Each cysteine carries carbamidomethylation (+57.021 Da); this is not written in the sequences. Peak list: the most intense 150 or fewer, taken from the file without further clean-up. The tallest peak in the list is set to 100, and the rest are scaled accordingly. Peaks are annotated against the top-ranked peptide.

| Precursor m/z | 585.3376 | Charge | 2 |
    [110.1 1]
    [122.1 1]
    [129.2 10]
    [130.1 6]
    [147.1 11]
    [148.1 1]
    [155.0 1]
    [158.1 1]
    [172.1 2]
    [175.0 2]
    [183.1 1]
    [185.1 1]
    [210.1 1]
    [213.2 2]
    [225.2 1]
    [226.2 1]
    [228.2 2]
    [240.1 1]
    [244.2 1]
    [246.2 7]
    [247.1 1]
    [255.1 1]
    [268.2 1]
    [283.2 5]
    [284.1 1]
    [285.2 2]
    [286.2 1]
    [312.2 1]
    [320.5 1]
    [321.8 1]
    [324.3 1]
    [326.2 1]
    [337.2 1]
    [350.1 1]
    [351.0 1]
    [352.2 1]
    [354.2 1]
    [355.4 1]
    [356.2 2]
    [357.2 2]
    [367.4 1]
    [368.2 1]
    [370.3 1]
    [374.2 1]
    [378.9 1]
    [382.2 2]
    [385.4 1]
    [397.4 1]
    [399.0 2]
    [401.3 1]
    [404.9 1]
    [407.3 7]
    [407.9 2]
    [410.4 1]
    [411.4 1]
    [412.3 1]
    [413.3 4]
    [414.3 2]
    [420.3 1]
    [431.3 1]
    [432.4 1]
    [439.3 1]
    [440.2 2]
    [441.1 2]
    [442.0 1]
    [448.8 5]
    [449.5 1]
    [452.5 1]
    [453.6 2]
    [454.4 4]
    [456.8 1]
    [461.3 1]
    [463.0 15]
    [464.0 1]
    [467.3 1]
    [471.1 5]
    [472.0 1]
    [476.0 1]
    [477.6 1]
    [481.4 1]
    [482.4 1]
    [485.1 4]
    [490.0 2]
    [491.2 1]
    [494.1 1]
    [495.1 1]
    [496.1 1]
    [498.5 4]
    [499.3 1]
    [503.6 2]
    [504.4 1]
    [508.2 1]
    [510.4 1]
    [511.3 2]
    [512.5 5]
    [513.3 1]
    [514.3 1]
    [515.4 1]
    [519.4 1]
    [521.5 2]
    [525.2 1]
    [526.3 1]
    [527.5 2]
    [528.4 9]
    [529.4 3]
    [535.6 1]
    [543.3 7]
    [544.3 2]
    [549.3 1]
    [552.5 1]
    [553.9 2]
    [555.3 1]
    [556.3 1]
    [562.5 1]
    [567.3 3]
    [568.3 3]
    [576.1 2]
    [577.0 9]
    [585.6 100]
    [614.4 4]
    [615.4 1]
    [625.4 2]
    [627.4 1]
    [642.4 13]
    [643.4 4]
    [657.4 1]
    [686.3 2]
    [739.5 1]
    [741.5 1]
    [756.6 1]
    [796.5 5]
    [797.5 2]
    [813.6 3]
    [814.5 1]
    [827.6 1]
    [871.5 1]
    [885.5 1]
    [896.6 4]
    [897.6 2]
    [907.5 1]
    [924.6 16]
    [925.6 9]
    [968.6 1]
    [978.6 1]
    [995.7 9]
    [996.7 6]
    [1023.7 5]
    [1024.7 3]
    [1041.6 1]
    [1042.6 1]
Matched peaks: b8 at 924.6, b8(2+) at 463.0, b5 at 642.4, y1 at 147.1, y1-H2O at 129.2, b8 isotope at 925.6, y5 at 528.4, y2 at 246.2, b4 at 543.3, b7 at 796.5, b9 at 1023.7, y4-H2O at 413.3, a8 at 896.6, a5 at 614.4, b5 isotope at 643.4, y5 isotope at 529.4, y9(2+) at 521.5, b7(2+) at 399.0, y3-NH3 at 357.2, b7 isotope at 797.5, y3-H2O at 356.2, y2-H2O at 228.2, b2 at 285.2, b4 isotope at 544.3, b5-NH3 at 625.4, y5-NH3 at 511.3, y7 at 756.6, y8 at 885.5, y4 at 431.3, b2-NH3 at 268.2, y9 at 1041.6, y6 at 627.4, b4-NH3 at 526.3, y3 at 374.2, b8-NH3 at 907.5, y9 isotope at 1042.6
Candidate sequences:
- KREEVPGQVK	confident
Modifications: none
Elemental formula: C50H88N16O16
Calculated mass: 1168.6564 Da
Precursor mass error: +3.6 ppm
Matched intensity: 36%
Bond coverage: 9 of 9
Source protein: MSP domain-containing protein (Tb11.01.4810, Q382L3)
Species: Trypanosoma brucei
Neutral mass: 1168.661 Da

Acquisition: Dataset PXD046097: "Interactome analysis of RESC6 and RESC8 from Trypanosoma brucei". Origin (species): Trypanosoma brucei. Sample details: strain: procyclic form 29-13; material: mitochondrial extract; extract: streptavidin pulldown of biotinylated proteins; genotype: RESC8-TurboID, RESC14 RNAi. Enzyme used for proteolysis: trypsin. Recorded with HCD fragmentation (instrument: Orbitrap Fusion Lumos). The fragment scans are low resolution (about ±0.5 m/z).